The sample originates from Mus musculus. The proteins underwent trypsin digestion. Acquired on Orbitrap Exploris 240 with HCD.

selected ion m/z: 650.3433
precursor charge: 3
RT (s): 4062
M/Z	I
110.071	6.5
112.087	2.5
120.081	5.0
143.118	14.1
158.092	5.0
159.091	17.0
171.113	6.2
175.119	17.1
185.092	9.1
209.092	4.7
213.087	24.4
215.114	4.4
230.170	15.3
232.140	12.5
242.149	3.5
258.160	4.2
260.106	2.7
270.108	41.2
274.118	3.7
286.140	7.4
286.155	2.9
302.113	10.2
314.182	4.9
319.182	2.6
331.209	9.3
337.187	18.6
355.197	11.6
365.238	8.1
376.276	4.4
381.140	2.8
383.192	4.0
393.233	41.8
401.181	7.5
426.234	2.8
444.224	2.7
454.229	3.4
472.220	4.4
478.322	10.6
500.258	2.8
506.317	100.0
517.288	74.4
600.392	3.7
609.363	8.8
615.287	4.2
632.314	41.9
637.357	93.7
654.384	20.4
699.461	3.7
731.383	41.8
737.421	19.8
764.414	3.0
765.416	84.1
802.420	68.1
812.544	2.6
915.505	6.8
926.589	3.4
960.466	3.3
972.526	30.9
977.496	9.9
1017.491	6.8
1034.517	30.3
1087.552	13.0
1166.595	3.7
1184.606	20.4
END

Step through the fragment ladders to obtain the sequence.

The 3+ precursor at m/z 650.3433 corresponds to a neutral mass of 1948.008 Da.

y ladder, read from the C-terminal end, beginning with water plus a proton (19.018):
y1 175.119: +156.101 = R
y2 232.140: +57.021 = G
y3 331.209: +99.069 = V
y4 517.288: +186.079 = W
y5 632.314: +115.026 = D
y6 731.383: +99.069 = V
y7 802.420: +71.037 = A
y8 915.505: +113.085 = L/I
y9 972.526: +57.021 = G
y10 1087.552: +115.026 = D
y11 1184.606: +97.054 = P
Intact peptide (MH+) less the final y ion: 764.41 = a gap, left open

b ladder (N-terminus first), start = proton (1.007):
b1 393.233: +392.226 = Y with the terminal +229.16
b2 506.317: +113.084 = L/I
b3 637.357: +131.040 = M
b4 765.416: +128.059 = Q
b6 977.496: +212.080 = perhaps D + P (order unknown)
b7 1034.517: +57.021 = G

The spectrum is assigned to [TMT6plex]-YLMQPDGLAVDWVGR, calculated mass 1948.008 Da. The masses do not tell L from I, so that choice is not read from the ladders.

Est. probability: 99%
Fragment ions:
ion	m/z
immonium R-NH3	112.09
internal-GL-CO	143.12
y1-NH3	158.09
immonium W	159.09
internal-GL	171.11
y1	175.12
internal-PD-CO	185.09
internal-PD	213.09
y2-NH3	215.11
cleaved tag	230.17
y2	232.14
internal-GLA	242.15
internal-WV-CO	258.16
internal-MQ	260.11
internal-PDG	270.11
internal-DW-CO	274.12
internal-DGL	286.14
internal-WV	286.16
internal-DW	302.11
y3-NH3	314.18
y3	331.21
a1	365.24
internal-PDGL	383.19
b1	393.23
internal-VDW	401.18
internal-PDGLA	454.23
internal-AVDW	472.22
a2	478.32
y4-NH3	500.26
b2	506.32
y4	517.29
a3	609.36
y5-NH3	615.29
y5	632.31
b3	637.36
y6	731.38
a4	737.42
b4	765.42
y7	802.42
y8	915.51
b6-NH3	960.47
y9	972.53
b6	977.50
b7-NH3	1017.49
b7	1034.52
y10	1087.55
y11-H2O	1166.60
y11	1184.61